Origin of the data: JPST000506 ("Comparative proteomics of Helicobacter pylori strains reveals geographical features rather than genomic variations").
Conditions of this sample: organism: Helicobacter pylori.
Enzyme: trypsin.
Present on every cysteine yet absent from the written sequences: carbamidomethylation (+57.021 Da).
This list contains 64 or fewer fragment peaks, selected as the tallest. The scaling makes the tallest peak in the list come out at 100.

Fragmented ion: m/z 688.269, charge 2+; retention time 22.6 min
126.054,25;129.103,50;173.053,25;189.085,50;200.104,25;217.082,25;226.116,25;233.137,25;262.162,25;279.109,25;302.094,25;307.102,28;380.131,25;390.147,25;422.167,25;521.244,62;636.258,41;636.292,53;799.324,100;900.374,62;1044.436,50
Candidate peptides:
1. DTDGSTYDVCSR (strong)
Modified residues: only the fixed ones; Bond coverage: 4 of 11; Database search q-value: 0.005; Observed mass: 1374.523 Da; Stretches of unproven order: D1-T2, G4-S5, T6-D8, V9-R12
Peak labels:
  521.244 y(4)
  900.374 y(7)
  189.085 a(2)
  1044.436 y(9)
  217.082 b(2)